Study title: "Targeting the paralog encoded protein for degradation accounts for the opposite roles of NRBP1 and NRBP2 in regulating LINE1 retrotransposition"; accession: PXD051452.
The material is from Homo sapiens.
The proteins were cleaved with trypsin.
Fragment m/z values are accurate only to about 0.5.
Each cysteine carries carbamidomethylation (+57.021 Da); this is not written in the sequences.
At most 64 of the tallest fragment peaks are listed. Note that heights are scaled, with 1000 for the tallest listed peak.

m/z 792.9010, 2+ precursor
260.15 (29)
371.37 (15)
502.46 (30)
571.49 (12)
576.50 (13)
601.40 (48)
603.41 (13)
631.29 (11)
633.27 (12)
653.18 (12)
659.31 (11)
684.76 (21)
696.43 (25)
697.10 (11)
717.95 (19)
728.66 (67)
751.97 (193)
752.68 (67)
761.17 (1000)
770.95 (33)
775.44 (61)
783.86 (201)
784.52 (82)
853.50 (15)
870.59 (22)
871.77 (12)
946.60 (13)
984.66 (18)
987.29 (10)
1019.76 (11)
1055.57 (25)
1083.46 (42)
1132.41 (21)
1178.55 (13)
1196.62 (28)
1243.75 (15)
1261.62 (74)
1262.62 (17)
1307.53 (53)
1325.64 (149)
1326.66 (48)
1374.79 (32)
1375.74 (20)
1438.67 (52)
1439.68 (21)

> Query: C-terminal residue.
K, lysine.

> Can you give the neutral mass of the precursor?
A neutral mass of 1583.787 Da follows from (m/z − 1.00728) × 2.

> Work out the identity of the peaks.
y_2 260.15; y_4 502.46; b_6-H2O 633.27; y_11++ 684.76; y_12++ 728.66; parent-H2O++ 783.86; a_9 1055.57; b_9 1083.46; b_10-H2O 1178.55; b_10 1196.62; b_11-H2O 1307.53; b_11 1325.64; b_11 isotope 1326.66; b_12 1438.67; b_12 isotope 1439.68

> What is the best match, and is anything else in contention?
1) ESYSALM[Oxidation]RELELK | 99%

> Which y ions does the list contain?
y2, y4, y11 and y12.